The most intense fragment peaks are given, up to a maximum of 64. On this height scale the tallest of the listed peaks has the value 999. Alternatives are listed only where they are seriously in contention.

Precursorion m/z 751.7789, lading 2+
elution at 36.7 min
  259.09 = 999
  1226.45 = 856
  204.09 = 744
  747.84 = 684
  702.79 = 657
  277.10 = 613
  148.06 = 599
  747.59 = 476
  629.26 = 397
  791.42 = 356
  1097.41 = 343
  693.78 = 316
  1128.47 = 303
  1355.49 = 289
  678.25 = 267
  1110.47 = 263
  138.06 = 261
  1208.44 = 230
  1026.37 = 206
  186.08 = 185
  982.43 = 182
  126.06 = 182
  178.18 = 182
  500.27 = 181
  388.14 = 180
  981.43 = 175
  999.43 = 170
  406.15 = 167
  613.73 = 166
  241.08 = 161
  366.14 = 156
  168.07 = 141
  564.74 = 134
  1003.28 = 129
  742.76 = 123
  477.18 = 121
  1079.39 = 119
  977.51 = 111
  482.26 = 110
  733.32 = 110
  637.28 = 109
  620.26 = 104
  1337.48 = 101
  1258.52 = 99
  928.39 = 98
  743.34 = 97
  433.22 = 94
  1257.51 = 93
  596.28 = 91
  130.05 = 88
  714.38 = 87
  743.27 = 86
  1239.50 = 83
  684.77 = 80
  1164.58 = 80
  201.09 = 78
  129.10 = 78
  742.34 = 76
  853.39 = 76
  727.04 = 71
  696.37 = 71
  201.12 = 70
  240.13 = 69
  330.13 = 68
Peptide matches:
- EKEIS[Phospho]DDEAEEE 90%
Modified residues: phosphorylation on S5 | Formula: C56H88N13O33P | Precursor error: +5.8 ppm | Explained intensity: 56% | Bond coverage: 5 of 11 | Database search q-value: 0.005 | Neutral mass: 1501.543 Da | Peptide ends: one end was not made by the enzyme | Residues whose order the peaks leave open: E1-I4, S5-E8
Peaks accounted for:
  259.09 = 999 y2-H2O
  1226.45 = 856 b10
  204.09 = 744 ?
  747.84 = 684 ?
  702.79 = 657 prec-H3PO4(2+)
  277.10 = 613 y2
  148.06 = 599 y1
  747.59 = 476 ?
  629.26 = 397 b11-H3PO4(2+)
  791.42 = 356 ?
  1097.41 = 343 b9
  693.78 = 316 ?
  1128.47 = 303 b10-H3PO4
  1355.49 = 289 b11
  678.25 = 267 b11(2+)
  1110.47 = 263 ?
  138.06 = 261 ?
  1208.44 = 230 b10-H2O
  1026.37 = 206 b8
  186.08 = 185 ?
  982.43 = 182 ?
  126.06 = 182 ?
  178.18 = 182 ?
  500.27 = 181 b4
  388.14 = 180 y3-H2O
  981.43 = 175 ?
  999.43 = 170 b9-H3PO4
  406.15 = 167 y3
  613.73 = 166 b10(2+)
  241.08 = 161 ?
  366.14 = 156 ?
  168.07 = 141 ?
  564.74 = 134 b10-H3PO4(2+)
  1003.28 = 129 y8
  742.76 = 123 ?
  477.18 = 121 y4
  1079.39 = 119 b9-H2O
  977.51 = 111 ?
  482.26 = 110 b4-H2O
  733.32 = 110 ?
  637.28 = 109 ?
  620.26 = 104 ?
  1337.48 = 101 b11-H2O
  1258.52 = 99 b11-H3PO4 isotope
  928.39 = 98 b8-H3PO4
  743.34 = 97 ?
  433.22 = 94 ?
  1257.51 = 93 b11-H3PO4
  596.28 = 91 ?
  130.05 = 88 y1-H2O
  714.38 = 87 ?
  743.27 = 86 ?
  1239.50 = 83 ?
  684.77 = 80 ?
  1164.58 = 80 ?
  201.09 = 78 int EA
  129.10 = 78 ?
  742.34 = 76 ?
  853.39 = 76 ?
  727.04 = 71 ?
  696.37 = 71 ?
  201.12 = 70 ?
  240.13 = 69 b2-H2O
  330.13 = 68 int EAE

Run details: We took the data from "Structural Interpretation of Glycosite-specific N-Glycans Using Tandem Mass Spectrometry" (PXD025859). The peptides result from digestion with trypsin. Instrument: Orbitrap Fusion Lumos (fragmentation by HCD).